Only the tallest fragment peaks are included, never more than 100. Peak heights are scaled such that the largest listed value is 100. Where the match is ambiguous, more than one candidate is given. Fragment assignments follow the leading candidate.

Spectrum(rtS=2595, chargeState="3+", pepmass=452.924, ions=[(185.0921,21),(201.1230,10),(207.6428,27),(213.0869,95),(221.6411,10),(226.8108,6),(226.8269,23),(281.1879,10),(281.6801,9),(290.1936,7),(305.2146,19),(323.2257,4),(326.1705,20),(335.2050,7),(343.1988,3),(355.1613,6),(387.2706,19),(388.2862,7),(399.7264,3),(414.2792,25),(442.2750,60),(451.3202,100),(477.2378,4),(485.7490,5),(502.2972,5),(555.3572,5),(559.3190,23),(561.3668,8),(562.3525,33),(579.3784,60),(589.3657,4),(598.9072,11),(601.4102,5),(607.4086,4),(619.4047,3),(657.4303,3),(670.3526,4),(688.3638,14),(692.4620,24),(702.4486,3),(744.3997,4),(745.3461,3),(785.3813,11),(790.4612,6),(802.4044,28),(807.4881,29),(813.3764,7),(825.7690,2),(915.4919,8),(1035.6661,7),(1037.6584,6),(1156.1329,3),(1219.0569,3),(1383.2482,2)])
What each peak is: y3 +VLR = 387.2706, y4 +D = 502.2972, y5 +G = 559.3190, y6 +E = 688.3638, y7 +N = 802.4044, y8 +I = 915.4919, b1 +(tmtpro)-H = 442.2750, b1 2+ = 221.6411, b2 +I = 555.3572, b3 2+ +N = 335.2050, b4 2+ +E = 399.7264, b6 2+ +GD = 485.7490, y6-H2O = 670.3526, y7-NH3 = 785.3813, b6-NH3 2+ = 477.2378, a1 = 414.2792, tag ion = 305.2146
Top candidate: (tmtpro)-HINEGDVLR
Assignment confidence: 0.99
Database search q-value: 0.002
Precursor neutral mass: 1355.750 Da
Order not fixed by the main ion series: V7-R9

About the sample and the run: The proteins had been digested by trypsin. Spectra from Orbitrap Fusion Lumos.